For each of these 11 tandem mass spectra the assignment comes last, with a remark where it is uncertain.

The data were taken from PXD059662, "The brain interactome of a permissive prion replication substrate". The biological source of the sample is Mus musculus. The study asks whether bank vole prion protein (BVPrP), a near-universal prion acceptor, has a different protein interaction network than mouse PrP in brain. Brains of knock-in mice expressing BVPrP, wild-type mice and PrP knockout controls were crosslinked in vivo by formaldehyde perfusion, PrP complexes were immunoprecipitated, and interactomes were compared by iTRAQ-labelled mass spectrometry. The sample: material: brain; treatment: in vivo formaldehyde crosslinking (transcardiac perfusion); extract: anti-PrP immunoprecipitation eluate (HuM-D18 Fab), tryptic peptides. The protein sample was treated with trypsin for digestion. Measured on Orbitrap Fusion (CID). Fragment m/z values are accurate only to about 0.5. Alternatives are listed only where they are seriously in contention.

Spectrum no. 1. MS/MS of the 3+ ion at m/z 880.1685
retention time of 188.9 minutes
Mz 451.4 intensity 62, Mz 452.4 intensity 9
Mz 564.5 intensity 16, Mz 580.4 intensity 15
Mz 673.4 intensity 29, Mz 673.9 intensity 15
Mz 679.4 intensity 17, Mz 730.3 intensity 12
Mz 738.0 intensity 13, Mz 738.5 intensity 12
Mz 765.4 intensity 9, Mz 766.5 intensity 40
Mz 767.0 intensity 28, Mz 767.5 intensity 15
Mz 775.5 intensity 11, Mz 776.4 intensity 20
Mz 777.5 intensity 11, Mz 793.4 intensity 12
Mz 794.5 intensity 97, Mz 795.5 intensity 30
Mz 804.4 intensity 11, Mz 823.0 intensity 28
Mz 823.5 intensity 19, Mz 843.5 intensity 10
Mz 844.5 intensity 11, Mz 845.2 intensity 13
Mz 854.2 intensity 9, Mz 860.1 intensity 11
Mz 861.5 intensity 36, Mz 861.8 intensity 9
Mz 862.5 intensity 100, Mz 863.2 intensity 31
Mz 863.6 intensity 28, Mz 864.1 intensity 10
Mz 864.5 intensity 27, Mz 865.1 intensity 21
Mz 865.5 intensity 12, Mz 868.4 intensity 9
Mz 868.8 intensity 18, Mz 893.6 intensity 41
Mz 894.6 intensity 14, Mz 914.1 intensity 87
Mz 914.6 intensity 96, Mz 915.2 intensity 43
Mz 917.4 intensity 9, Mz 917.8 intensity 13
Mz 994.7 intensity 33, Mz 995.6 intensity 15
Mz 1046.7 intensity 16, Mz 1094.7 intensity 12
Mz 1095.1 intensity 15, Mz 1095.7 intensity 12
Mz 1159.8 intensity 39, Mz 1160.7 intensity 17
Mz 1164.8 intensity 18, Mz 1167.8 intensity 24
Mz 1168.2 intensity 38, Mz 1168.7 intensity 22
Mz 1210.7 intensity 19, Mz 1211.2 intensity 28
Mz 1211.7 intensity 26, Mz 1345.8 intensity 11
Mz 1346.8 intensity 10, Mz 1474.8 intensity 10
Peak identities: 451.4 y1, 564.5 y2, 679.4 y3, 794.5 y4, 893.6 y5, 994.7 y6, 1164.8 y8, 861.5 y12++, 1046.7 b7, 1159.8 b8, 1345.8 b9, 1474.8 b10, 738.0 b10++, 766.5 b11++, 823.0 b12++, 1094.7 b17++, 914.1 b14-H2O++, 673.4 b4-H2O or b9++, 452.4 y1 isotope, 795.5 y4 isotope, 894.6 y5 isotope, 995.6 y6 isotope, 1160.7 b8 isotope, 1346.8 b9 isotope
Likeliest peptide: [+304.2054]-N[+0.9840]GLTLIELWEGLTVDDIK[+304.2054]
P(correct): 95%
Mass error: +4.2 ppm
Bond coverage: 12 of 17
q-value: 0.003
Protein: Succinyl-CoA:3-ketoacid coenzyme A transferase 1, mitochondrial (Oxct1, Q9D0K2)
Protein's organism: Mus musculus

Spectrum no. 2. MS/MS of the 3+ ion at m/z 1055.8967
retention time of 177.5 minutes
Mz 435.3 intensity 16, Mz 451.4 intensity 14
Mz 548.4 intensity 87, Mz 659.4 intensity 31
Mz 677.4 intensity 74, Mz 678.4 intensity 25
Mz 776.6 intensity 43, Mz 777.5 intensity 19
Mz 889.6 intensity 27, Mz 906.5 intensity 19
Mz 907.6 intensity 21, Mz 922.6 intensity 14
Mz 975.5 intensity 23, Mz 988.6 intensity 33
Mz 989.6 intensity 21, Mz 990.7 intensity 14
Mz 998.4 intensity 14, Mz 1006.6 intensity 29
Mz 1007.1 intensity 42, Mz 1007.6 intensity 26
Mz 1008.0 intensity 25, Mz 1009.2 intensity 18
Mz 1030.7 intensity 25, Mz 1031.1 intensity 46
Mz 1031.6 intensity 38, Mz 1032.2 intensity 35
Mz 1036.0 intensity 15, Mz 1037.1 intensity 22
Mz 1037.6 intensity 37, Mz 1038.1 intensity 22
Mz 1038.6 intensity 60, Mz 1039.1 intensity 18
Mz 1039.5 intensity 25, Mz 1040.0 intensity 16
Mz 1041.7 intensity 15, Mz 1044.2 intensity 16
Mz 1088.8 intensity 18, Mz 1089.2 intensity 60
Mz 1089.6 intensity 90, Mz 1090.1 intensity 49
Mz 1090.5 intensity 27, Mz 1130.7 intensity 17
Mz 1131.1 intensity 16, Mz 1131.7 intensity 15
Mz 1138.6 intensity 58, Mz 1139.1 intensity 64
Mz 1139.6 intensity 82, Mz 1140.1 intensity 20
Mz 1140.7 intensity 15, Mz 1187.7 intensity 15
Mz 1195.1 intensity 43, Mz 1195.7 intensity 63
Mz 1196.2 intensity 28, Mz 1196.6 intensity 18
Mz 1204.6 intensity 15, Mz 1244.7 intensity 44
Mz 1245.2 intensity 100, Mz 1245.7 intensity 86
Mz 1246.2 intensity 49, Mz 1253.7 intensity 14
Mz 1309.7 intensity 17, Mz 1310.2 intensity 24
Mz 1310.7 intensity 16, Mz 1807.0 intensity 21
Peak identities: 451.4 y1, 548.4 y2, 677.4 y3, 776.6 y4, 889.6 y5, 988.6 y6, 975.5 b13++, 1089.2 b15++, 1138.6 b16++, 1195.1 b17++, 1244.7 b18++, 1030.7 b14-H2O++, 678.4 y3 isotope, 777.5 y4 isotope, 989.6 y6 isotope
Likeliest peptide: [+304.2054]-LDQLFEMADQYQYQVVLVEPK[+304.2054] at M+1
P(correct): 35%
Runners-up: [+304.2054]-LDQ[+0.9840]LFEMADQYQYQVVLVEPK[+304.2054] (prob. 30%); [+304.2054]-LDQLFEMADQYQYQ[+0.9840]VVLVEPK[+304.2054] (prob. 10%); [+304.2054]-LDQLFEMADQYQ[+0.9840]YQVVLVEPK[+304.2054] (prob. 5%); anything else (prob. 20%)

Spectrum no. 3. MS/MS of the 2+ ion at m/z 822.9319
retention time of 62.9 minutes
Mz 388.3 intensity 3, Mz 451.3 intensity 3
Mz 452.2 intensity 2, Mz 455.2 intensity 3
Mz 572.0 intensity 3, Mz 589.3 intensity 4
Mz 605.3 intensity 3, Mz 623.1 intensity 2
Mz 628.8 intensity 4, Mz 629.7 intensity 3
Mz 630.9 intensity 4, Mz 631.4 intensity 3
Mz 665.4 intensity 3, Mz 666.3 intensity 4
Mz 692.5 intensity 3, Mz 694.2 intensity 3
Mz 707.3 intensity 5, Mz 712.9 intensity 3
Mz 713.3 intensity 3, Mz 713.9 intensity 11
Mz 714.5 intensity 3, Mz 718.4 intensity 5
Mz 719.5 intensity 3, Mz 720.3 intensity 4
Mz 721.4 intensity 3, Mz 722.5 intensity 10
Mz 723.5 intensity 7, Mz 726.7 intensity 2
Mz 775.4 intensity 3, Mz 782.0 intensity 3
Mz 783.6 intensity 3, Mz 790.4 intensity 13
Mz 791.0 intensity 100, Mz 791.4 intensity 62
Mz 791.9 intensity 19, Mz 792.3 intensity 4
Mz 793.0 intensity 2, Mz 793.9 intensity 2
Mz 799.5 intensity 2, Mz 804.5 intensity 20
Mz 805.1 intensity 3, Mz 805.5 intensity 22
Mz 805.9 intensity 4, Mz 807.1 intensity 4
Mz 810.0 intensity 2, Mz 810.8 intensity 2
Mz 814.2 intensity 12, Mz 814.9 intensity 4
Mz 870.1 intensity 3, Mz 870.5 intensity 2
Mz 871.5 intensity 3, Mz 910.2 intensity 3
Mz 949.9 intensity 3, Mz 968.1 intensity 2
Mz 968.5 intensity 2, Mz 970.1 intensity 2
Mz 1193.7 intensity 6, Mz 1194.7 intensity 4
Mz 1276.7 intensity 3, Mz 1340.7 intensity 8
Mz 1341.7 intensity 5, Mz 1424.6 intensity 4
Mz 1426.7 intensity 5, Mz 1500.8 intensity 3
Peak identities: 451.3 y1, 707.3 y3, 870.5 y4, 1193.7 y6, 589.3 b2, 775.4 b3, 814.2 precursor-H2O++
Likeliest peptide: [+304.2054]-M[+15.9949]HWYQQK[+304.2054]
P(correct): 55%
Runners-up: anything else (prob. 45%)

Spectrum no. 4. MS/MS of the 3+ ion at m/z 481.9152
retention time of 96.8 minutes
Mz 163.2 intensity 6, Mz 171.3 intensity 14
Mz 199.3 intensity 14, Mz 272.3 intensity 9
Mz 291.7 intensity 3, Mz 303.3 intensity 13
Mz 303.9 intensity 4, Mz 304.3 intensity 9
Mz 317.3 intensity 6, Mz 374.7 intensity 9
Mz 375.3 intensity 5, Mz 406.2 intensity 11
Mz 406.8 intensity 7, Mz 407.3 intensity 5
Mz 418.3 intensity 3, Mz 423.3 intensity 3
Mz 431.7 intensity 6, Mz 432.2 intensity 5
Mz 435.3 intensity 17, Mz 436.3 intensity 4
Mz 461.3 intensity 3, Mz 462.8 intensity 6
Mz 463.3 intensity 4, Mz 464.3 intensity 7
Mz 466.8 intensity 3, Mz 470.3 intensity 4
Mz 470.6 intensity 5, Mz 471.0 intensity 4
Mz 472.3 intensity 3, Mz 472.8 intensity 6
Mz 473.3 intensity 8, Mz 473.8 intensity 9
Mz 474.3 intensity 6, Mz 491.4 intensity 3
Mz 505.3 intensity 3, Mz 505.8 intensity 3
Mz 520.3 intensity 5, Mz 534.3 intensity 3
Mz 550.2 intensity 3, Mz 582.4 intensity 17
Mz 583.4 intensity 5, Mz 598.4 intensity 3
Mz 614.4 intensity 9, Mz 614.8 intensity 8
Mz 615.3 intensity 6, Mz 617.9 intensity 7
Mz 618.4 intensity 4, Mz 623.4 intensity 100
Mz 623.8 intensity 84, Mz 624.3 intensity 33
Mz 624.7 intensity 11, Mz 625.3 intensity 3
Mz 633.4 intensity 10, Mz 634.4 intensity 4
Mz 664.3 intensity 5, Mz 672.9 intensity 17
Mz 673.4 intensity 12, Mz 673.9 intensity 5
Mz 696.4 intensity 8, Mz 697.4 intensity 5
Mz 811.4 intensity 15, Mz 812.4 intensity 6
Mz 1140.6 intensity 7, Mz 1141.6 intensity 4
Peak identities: 435.3 y3, 582.4 y4, 291.7 y4++, 462.8 y7++, 520.3 b2, 431.7 b5++, 505.3 b6++, 1140.6 b7, 418.3 y3-NH3, 436.3 y3 isotope, 583.4 y4 isotope, 1141.6 b7 isotope
Likeliest peptide: [+304.2054]-SQGERFMER
P(correct): 45%
Runners-up: anything else (prob. 55%)

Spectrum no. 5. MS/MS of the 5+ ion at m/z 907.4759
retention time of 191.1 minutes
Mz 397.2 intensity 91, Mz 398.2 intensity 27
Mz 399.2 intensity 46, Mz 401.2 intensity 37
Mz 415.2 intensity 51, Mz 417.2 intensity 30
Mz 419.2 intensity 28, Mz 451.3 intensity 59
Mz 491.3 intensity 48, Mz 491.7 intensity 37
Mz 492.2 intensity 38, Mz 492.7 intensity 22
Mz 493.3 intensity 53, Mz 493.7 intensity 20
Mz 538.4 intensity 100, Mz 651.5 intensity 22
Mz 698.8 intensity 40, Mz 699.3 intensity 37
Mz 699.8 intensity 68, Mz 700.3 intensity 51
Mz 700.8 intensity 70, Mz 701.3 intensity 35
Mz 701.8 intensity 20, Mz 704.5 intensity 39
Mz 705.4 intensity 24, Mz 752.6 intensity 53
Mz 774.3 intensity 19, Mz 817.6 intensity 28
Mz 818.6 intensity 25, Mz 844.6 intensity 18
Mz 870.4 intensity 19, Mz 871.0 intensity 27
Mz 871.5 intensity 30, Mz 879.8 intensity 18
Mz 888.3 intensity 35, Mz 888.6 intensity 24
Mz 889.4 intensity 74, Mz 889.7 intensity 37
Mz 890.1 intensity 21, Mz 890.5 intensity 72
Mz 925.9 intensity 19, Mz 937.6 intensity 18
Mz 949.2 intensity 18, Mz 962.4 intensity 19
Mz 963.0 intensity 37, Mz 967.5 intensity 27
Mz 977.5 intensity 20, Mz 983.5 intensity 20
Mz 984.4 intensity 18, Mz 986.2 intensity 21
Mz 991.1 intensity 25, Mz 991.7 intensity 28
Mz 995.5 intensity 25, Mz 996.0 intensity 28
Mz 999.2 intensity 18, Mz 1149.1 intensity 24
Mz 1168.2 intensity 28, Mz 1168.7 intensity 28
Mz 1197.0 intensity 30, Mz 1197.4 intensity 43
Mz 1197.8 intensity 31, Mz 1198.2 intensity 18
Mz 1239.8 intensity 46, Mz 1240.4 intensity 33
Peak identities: 451.3 y1, 538.4 y2, 651.5 y3, 752.6 y4, 996.0 y22+++, 1197.0 y28+++, 704.5 b4, 817.6 b5, 491.3 a2
Likeliest peptide: [+304.2054]-VDNALQSGNSQESVTEQDSK[+304.2054]DSTYSLSSTLTLSK[+304.2054] at M+1
P(correct): 50%
Runners-up: anything else (prob. 50%)

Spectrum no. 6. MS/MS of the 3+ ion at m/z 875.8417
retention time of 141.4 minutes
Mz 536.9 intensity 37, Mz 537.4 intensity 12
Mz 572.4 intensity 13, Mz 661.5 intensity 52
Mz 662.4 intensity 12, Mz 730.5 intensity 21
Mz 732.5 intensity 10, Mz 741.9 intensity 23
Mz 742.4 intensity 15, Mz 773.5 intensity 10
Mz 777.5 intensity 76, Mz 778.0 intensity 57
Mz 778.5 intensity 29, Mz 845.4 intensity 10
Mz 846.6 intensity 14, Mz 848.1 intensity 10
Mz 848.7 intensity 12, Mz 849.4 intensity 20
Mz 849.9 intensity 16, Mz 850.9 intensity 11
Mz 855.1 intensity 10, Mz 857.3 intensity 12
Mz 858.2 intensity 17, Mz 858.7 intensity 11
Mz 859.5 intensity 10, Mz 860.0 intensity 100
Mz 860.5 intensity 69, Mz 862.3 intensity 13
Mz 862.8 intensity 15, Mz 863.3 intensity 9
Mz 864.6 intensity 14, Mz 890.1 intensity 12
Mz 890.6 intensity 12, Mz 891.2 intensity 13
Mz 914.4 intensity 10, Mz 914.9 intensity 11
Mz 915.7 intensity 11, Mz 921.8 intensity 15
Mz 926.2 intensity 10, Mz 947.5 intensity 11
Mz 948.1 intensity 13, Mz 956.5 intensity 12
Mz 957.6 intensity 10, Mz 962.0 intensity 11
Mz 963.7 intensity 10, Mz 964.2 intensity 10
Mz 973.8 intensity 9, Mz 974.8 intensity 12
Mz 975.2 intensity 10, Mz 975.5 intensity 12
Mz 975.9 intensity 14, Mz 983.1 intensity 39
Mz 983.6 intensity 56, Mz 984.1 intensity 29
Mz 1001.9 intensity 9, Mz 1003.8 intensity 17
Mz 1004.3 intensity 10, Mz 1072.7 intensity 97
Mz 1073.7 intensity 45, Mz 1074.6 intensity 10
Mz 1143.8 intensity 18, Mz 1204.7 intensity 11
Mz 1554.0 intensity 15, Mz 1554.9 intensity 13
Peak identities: 661.5 y3, 732.5 y4, 846.6 y5, 1072.7 y7, 536.9 y7++, 1143.8 y8, 572.4 y8++, 975.2 y14++, 741.9 b9++, 1554.0 b10, 777.5 b10++, 890.6 b12++, 983.1 b14++, 773.5 b4-NH3, 662.4 y3 isotope, 1073.7 y7 isotope, 1554.9 b10 isotope
Likeliest peptide: K[+304.2054]EDLVFIFWAPENAPLK[+304.2054]
P(correct): 85%
Runners-up: [+304.2054]-KEDLVFIFWAPENAPLK[+304.2054] (prob. 5%)
Same sequence; the site is what is uncertain.
Mass error: +7.8 ppm
Bond coverage: 6 of 16
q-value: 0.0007
Protein: Cofilin-1 (Cfl1, P18760)
Protein's organism: Mus musculus

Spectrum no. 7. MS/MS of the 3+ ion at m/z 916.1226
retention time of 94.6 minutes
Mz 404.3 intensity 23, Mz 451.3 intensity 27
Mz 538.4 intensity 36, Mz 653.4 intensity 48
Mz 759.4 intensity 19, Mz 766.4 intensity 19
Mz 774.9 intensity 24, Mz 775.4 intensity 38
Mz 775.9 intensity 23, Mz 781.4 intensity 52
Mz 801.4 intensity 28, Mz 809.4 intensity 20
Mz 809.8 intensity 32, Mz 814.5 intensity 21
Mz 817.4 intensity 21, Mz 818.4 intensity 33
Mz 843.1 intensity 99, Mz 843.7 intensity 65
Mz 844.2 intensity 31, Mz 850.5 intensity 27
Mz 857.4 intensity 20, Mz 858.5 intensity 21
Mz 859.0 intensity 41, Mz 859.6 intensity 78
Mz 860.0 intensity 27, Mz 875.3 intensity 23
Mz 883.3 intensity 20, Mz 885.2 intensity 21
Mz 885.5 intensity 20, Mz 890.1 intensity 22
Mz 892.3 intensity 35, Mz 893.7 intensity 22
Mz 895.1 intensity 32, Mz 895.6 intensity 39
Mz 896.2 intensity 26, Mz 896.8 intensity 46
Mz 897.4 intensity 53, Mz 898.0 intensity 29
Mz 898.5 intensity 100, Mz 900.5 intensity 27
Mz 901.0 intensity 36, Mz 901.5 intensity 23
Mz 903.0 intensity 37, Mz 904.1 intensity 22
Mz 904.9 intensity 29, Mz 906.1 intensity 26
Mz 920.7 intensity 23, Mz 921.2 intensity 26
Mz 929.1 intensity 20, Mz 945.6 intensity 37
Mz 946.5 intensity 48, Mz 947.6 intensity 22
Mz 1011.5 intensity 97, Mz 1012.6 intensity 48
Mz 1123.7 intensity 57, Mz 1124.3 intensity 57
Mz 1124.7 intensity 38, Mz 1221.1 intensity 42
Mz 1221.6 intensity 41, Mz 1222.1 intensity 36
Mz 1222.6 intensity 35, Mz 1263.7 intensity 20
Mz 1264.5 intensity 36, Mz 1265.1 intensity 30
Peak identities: 451.3 y1, 538.4 y2, 653.4 y3, 781.4 y4, 1011.5 y6, 857.4 y13++, 901.0 y14++, 404.3 b1, 817.4 b5, 945.6 b6, 775.4 b12++, 818.4 b13++, 809.4 b13-H2O++, 859.0 b14-H2O++, 1012.6 y6 isotope
Likeliest peptide: [+304.2054]-VDNALQSGN[+0.9840]SQESVTEQDSK[+304.2054] at M+1
P(correct): 65%
Runners-up: [+304.2054]-VDNALQ[+0.9840]SGNSQESVTEQDSK[+304.2054] at M+1 (prob. 5%); anything else (prob. 30%)

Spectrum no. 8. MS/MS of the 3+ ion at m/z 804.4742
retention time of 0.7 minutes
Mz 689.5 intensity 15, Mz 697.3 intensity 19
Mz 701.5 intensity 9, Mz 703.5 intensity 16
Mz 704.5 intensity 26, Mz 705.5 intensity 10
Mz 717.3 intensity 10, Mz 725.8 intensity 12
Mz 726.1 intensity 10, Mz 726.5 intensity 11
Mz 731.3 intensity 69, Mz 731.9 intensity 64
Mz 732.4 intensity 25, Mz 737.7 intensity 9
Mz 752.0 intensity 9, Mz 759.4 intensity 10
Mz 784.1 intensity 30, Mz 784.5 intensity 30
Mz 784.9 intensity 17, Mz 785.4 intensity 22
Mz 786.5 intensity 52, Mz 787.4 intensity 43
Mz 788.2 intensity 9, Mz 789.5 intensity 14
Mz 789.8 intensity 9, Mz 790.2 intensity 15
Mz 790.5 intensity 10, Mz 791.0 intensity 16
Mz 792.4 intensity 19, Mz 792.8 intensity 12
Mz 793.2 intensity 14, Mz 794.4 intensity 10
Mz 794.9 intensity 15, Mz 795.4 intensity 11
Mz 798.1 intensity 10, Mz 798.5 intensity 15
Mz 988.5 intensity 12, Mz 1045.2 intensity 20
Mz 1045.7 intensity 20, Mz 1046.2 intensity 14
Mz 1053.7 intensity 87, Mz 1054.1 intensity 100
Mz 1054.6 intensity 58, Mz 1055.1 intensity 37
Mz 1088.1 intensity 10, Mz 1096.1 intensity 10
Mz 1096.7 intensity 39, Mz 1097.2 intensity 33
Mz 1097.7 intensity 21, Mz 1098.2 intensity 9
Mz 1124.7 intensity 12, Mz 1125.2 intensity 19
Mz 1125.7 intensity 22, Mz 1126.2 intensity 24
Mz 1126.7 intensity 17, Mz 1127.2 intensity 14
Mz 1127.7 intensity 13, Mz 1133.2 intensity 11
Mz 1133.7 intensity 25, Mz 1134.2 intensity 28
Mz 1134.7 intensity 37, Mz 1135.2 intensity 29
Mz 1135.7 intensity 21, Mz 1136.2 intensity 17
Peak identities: -
Likeliest peptide: none found

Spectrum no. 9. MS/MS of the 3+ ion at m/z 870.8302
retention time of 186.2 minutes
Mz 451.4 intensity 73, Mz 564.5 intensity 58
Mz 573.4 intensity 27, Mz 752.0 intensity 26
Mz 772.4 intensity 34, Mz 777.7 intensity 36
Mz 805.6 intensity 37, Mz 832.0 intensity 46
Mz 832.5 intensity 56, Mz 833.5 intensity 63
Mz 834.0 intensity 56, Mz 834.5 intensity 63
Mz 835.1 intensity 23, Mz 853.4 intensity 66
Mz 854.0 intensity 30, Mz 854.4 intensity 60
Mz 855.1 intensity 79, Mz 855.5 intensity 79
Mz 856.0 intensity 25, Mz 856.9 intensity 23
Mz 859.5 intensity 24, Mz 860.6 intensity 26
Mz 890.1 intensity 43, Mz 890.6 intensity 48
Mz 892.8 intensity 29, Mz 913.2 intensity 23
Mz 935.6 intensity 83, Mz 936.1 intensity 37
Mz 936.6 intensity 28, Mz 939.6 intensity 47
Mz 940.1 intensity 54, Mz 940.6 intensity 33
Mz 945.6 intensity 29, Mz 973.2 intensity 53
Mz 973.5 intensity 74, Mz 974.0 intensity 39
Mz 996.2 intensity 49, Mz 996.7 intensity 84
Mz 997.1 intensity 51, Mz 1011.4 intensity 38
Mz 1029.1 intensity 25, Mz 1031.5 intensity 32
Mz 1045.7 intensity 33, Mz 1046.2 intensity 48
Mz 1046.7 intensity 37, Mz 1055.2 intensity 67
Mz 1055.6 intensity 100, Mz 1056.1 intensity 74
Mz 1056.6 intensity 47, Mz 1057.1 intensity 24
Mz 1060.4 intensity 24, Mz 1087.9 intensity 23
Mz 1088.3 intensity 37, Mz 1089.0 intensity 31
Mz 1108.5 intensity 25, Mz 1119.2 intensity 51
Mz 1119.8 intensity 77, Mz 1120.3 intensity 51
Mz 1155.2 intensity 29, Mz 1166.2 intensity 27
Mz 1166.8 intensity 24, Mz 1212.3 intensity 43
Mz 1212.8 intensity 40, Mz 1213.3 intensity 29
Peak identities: 573.4 y4++, 752.0 y7++, 890.1 y9++, 939.6 y10++, 996.2 y11++, 1045.7 y12++, 1119.2 y13++, 832.5 b9, 945.6 b10, 1108.5 b11
Likeliest peptide: GMGGAFVLVLYDEIK[+304.2054]K[+304.2054]YV
P(correct): 90%
Mass error: -2.5 ppm
Bond coverage: 8 of 17
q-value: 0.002
Protein: ADP/ATP translocase 1 (Slc25a4, P48962)
Protein's organism: Mus musculus

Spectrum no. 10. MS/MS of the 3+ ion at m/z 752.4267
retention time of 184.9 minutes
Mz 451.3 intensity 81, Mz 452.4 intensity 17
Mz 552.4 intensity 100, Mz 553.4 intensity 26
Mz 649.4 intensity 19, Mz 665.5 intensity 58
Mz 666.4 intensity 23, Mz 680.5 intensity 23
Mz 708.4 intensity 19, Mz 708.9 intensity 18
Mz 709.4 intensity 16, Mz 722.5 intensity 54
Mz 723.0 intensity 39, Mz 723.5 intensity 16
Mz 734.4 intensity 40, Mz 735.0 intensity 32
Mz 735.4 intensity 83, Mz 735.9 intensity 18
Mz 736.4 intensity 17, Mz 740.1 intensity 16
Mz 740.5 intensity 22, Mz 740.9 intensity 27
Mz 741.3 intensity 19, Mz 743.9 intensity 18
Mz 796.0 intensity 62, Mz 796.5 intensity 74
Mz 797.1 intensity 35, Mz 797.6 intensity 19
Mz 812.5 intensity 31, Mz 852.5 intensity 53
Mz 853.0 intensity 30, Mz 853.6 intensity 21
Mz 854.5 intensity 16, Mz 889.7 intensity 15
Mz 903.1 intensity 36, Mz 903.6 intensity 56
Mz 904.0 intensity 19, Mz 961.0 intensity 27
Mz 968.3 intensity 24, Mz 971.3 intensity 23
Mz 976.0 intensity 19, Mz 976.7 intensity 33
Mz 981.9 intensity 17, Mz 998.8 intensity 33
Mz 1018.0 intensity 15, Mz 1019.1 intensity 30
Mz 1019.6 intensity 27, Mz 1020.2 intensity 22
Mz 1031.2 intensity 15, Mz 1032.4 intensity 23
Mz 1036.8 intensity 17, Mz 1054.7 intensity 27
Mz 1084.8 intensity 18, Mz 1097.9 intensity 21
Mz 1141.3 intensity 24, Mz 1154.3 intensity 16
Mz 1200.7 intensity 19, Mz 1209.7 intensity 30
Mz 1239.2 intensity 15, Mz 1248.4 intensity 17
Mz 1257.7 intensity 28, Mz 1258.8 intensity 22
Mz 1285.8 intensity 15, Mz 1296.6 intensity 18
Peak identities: 451.3 y1, 552.4 y2, 665.5 y3, 812.5 y4, 740.1 y9++, 680.5 b3, 1200.7 b7, 1257.7 b8, 722.5 b9++, 796.0 b10++, 852.5 b11++, 903.1 b12++, 452.4 y1 isotope, 553.4 y2 isotope, 666.4 y3 isotope, 1258.8 b8 isotope
Likeliest peptide: [+304.2054]-DFLPLYFGWFLTK[+304.2054]
P(correct): 99%
Mass error: -3.1 ppm
Bond coverage: 8 of 12
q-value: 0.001
Protein: 2',3'-cyclic-nucleotide 3'-phosphodiesterase (Cnp, P16330)
Protein's organism: Mus musculus

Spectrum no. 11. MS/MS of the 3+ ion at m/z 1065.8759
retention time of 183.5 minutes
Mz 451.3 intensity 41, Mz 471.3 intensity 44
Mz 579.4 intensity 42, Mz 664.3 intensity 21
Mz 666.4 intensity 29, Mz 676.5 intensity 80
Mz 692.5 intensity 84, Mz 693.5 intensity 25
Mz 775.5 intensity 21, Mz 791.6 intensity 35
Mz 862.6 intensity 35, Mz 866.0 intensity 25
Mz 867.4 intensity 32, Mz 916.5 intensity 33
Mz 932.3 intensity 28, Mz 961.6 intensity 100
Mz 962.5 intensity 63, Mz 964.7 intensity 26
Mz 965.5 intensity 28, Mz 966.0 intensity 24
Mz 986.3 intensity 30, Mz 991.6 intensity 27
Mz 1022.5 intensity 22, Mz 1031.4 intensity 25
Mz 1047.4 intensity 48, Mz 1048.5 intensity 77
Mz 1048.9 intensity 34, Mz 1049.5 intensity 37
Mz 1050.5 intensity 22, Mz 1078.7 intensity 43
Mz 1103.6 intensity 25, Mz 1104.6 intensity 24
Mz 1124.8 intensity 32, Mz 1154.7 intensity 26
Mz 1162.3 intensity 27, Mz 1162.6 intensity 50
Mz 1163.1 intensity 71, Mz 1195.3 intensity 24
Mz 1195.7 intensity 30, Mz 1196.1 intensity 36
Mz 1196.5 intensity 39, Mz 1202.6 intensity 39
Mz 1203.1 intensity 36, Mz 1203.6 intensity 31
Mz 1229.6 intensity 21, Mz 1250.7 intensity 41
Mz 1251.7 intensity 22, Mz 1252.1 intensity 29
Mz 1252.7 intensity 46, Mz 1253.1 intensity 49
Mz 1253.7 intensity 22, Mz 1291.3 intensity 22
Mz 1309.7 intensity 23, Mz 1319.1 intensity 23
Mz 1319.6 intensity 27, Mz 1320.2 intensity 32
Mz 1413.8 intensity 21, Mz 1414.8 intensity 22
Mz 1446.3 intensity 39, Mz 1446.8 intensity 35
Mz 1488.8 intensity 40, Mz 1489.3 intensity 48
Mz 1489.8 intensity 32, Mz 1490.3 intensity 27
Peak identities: 451.3 y1, 579.4 y2, 692.5 y3, 791.6 y4, 862.6 y5, 991.6 y6, 1078.7 y7, 1103.6 b8, 1250.7 b9, 1413.8 b10, 867.4 b13++, 916.5 b14++, 1202.6 b20++, 1252.1 b21++, 693.5 y3 isotope, 1251.7 b9 isotope, 1414.8 b10 isotope
Likeliest peptide: [+304.2054]-ASDSPIDLFYGDFVGDISEAVIQK[+304.2054] at M+1
P(correct): 35%
Runners-up: anything else (prob. 65%)